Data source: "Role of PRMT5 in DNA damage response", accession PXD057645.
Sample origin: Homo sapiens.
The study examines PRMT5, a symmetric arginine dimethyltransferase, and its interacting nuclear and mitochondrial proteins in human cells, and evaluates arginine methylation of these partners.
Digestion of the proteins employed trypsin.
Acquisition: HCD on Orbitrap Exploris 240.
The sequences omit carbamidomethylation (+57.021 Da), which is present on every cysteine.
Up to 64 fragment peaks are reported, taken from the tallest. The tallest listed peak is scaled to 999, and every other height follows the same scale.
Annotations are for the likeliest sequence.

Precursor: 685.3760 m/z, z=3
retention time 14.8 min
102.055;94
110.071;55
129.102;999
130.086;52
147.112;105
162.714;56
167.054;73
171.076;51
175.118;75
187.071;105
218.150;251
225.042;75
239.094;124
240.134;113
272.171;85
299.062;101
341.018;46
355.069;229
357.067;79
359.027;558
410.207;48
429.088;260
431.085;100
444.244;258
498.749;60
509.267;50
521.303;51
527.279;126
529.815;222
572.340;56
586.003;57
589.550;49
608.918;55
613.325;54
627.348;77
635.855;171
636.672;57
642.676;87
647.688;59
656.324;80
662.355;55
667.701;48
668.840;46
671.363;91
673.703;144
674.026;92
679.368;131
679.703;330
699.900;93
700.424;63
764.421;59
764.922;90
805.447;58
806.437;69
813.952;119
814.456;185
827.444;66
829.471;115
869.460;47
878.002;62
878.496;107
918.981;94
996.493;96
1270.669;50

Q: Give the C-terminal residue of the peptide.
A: Lysine (K).

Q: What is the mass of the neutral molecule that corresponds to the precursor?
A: 2053.106 Da, from (m/z − 1.00728) × 3.

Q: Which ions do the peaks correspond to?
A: imm. E 102.055 | y1-H2O 129.102 | y1-NH3 130.086 | y1 147.112 | b2 171.076 | y2 218.150 | b4-H2O 410.207 | y4 444.244 | b9²⁺ 498.749 | b5-H2O 509.267 | y9-NH3²⁺ 521.303 | b5 527.279 | y9²⁺ 529.815 | y5 572.340 | b11²⁺ 613.325 | y11-NH3²⁺ 627.348 | y11²⁺ 635.855 | y17³⁺ 647.688 | b6 656.324 | b12-H2O²⁺ 668.840 | precursor-H2O³⁺ 679.368 | precursor-NH3³⁺ 679.703 | y12²⁺ 699.900 | y6 700.424 | y13²⁺ 764.421 | y13²⁺+i 764.922 | y14-NH3²⁺ 805.447 | y14²⁺ 813.952 | y14²⁺+i 814.456 | y7 829.471 | y15²⁺ 878.002 | y15²⁺+i 878.496 | b16²⁺ 918.981 | b9 996.493

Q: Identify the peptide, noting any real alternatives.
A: [Acetyl]-AGEKVEKPDTKEKKPEAK
Posterior probability: 0.99